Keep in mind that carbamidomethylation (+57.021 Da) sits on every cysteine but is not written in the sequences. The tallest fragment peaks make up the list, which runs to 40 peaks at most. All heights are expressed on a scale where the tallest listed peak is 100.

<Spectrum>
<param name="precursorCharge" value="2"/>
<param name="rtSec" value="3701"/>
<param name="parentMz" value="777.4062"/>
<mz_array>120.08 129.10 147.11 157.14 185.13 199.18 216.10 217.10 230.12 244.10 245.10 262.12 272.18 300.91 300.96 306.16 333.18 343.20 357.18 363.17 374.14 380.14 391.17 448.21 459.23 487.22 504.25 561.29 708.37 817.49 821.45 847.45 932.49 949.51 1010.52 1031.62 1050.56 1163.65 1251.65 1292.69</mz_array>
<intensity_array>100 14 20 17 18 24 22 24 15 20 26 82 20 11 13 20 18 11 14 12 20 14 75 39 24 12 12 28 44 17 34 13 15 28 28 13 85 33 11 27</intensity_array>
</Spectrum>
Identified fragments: y1 +K (147.11), y3 +AD (333.18), y4 +D (448.21), y5 +L (561.29), y6 +F (708.37), y7 +L (821.45), y8 +Q (949.51), y9 +T (1050.56), y10 +L (1163.65), y11 +E (1292.69), b2 +FN (262.12), b3 +E (391.17), b4 +L (504.25), y1-H2O (129.10), y8-NH3 (932.49), b2-NH3 (245.10), b3-NH3 (374.14), b4-NH3 (487.22), a3 (363.17), internal NE-CO (216.10), internal TQ (230.12), internal NE (244.10), internal LTQ (343.20), internal NEL (357.18), immonium F (120.08)
Candidate: FNELTQLFLDADK (0.99)
Formula: C71H108N16O23
Calculated mass: 1552.7773 Da
Explained intensity: 75%
Taxon: Carnobacterium divergens
Order taken from the database: F1-N2, A11-D12

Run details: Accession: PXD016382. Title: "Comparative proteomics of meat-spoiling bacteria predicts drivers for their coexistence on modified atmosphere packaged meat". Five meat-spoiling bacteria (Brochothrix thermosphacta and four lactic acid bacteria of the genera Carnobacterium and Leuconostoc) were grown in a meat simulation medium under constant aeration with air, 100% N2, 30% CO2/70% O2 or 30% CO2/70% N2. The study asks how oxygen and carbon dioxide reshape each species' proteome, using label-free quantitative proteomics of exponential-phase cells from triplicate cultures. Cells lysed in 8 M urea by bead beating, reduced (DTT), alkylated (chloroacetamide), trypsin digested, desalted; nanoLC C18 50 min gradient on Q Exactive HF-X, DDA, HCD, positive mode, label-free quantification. Recorded for this sample: material: bacterial cells; medium: meat simulation medium; time: exponential growth phase. Enzyme: trypsin. Note that the data were acquired on Q Exactive HF-X with HCD fragmentation.